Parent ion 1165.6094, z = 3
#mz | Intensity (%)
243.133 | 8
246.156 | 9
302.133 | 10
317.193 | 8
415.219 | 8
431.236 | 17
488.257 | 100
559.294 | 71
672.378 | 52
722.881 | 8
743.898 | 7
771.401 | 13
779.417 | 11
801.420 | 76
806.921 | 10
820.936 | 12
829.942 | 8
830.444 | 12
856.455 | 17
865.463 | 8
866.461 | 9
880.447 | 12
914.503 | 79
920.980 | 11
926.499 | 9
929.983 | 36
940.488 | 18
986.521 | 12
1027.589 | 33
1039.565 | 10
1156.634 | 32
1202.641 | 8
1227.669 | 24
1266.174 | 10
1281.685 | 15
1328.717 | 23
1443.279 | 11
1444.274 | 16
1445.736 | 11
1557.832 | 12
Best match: (ac)-YAERVGAGAPVYMAAVLEYLTAEILELAGNAAR
Certainty: very likely
Next best: n/a
Formula: C157H248N40O48S
Monoisotopic mass: 3493.7915 Da
Share of listed intensity explained: 64%
Cleavages seen: 12 of 32
Neutral mass: 3493.806 Da
Annotation:
y(5)	488.257
y(9)	914.503
y(8)	801.420
y(6)	559.294
y(7)	672.378
y(10)	1027.589
y(11)	1156.634
y(12)	1227.669
y(13)	1328.717
y(4)	431.236
int TAE	302.133
y(2)	246.156
int LE	243.133
int LTAE	415.219
y(3)	317.193

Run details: Species sampled: Homo sapiens. Fragmentation technique: HCD.